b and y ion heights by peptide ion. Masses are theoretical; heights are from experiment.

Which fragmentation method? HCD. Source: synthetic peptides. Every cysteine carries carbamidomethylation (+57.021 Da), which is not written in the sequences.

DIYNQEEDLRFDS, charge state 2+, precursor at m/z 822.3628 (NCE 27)
106.0499 5 y1
221.0768 14 y2
229.1183 85 b2
368.1452 18 y3
392.1816 39 b3
441.2036 1 y7++
506.2245 23 b4
524.2463 91 y4
569.7542 12 y9++
626.7756 13 y10++
634.2831 24 b5
637.3304 62 y5
638.7938 6 b10++
708.3073 41 y11++
712.3281 2 b11++
752.3574 50 y6
763.3257 13 b6
769.8416 4 b12++
881.4000 80 y7
892.3683 6 b7
1007.3953 4 b8
1010.4425 100 y8
1120.4794 11 b9
1138.5011 50 y9
1252.5441 58 y10
1276.5804 17 b10
1415.6074 12 y11

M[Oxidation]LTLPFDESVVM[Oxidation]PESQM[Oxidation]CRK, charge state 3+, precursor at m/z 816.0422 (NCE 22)
147.1128 4 y1
261.1267 38 b2
362.1744 17 b3
475.2585 14 b4
526.2366 4 y8++
698.8227 3 y11++
954.4131 16 y7
986.4341 100 y16++
1042.9761 31 y17++
1051.4659 4 y8
1093.5000 37 y18++

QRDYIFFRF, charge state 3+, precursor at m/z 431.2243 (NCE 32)
166.0863 7 y1
322.1874 20 y2
400.1939 54 b3
469.2558 82 y3
563.2573 85 b4
616.3242 100 y4
676.3413 13 b5
729.4083 4 y5

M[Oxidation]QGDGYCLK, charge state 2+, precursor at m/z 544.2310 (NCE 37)
147.1128 82 y1
260.1969 47 y2
276.1013 24 b2
333.1227 6 b3
378.1733 1 y6++
420.2275 99 y3
505.1711 6 b5
583.2908 29 y4
640.3123 79 y5
755.3392 44 y6
812.3607 100 y7
940.4193 41 y8

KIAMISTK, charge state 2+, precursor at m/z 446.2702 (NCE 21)
147.1128 8 y1
242.1863 11 b2
248.1605 4 y2
313.2234 2 b3
335.1925 9 y3
382.2227 1 y7++
444.2639 2 b4
448.2766 5 y4
557.3480 3 b5
579.3171 9 y5
644.3800 2 b6
650.3542 100 y6
745.4277 5 b7
763.4382 74 y7

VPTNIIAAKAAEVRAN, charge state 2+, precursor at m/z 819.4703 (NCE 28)
133.0608 4 y1
197.1284 10 b2
298.1761 5 b3
360.1990 4 y3
412.2191 19 b4
459.2674 30 y4
500.7803 4 y10++
525.3031 46 b5
557.3224 8 y11++
588.3100 10 y5
638.3872 22 b6
659.3471 21 y6
670.8859 18 y13++
709.4243 12 b7
717.9250 9 b14++
721.4097 20 y14++
730.3842 45 y7
753.4435 16 b15++
769.9361 100 y15++
780.4614 14 b8
858.4792 35 y8
908.5564 11 b9
929.5163 42 y9
979.5935 8 b10
1000.5534 69 y10
1050.6306 5 b11
1113.6375 61 y11
1179.6732 11 b12
1226.7216 8 y12
1340.7645 6 y13
1441.8121 10 y14

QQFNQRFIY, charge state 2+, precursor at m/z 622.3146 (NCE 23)
182.0812 81 y1
257.1244 43 b2
295.1652 29 y2
401.7014 3 b6++
404.1928 7 b3
420.7218 1 y6++
442.2336 4 y3
475.2356 52 b7++
494.2560 14 y7++
531.7776 100 b8++
558.2853 4 y8++
598.3348 31 y4
646.2944 2 b5
726.3933 27 y5
802.3954 5 b6
840.4363 44 y6
949.4639 14 b7
987.5047 97 y7
1062.5480 7 b8
1115.5632 6 y8

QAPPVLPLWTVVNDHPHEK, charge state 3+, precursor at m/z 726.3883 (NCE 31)
147.1128 17 y1
200.1030 20 b2
276.1554 9 y2
297.1557 5 b3
324.1666 4 y5++
413.2143 15 y3
488.2358 14 y8++
510.2671 50 y4
537.7700 4 y9++
588.2938 3 y10++
606.3610 3 b6
647.3260 23 y5
681.3335 18 y11++
737.8755 4 y12++
762.3529 9 y6
786.4019 64 y13++
842.9439 23 y14++
876.3959 25 y7
892.4781 11 y15++
941.0045 23 y16++
975.4643 39 y8
989.5309 100 y17++
1074.5327 18 y9
1175.5803 34 y10
1361.6597 10 y11
1571.7965 18 y13

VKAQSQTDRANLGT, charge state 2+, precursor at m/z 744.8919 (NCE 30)
120.0655 3 y1
177.0870 3 y2
228.1707 59 b2
290.1711 3 y3
299.2078 23 b3
404.2140 2 y4
427.2664 9 b4
475.2511 1 y5
507.7700 3 b9++
514.2984 5 b5
543.2885 7 b10++
595.7916 1 y11++
600.3100 55 b11++
631.3522 22 y6
642.3569 4 b6
656.8521 57 b12++
685.3628 37 b13++
695.3577 66 y13++
743.4046 2 b7
746.3792 10 y7
847.4268 23 y8
858.4316 8 b8
975.4854 16 y9
1014.5327 5 b9
1062.5175 53 y10
1085.5698 7 b10
1190.5760 30 y11
1199.6127 8 b11
1261.6132 100 y12
1312.6968 1 b12
1369.7183 1 b13
1389.7081 1 y13

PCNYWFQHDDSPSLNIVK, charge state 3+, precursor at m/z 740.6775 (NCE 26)
147.1128 37 y1
246.1812 24 y2
258.0907 41 b2
372.1336 19 b3
473.3082 6 y4
535.1970 10 b4
567.2347 8 b8++
612.8146 59 y11++
624.7482 32 b9++
676.8439 12 y12++
682.2617 36 b10++
725.7776 23 b11++
750.3781 25 y13++
770.4771 25 y7
817.8201 9 b13++
843.4177 35 y14++
857.5091 10 y8
924.9494 29 y15++
931.3835 82 b15++
972.5360 24 y9
981.9709 100 y16++
987.9256 35 b16++
996.4033 9 b7
1061.9862 83 y17++
1087.5630 37 y10
1224.6219 12 y11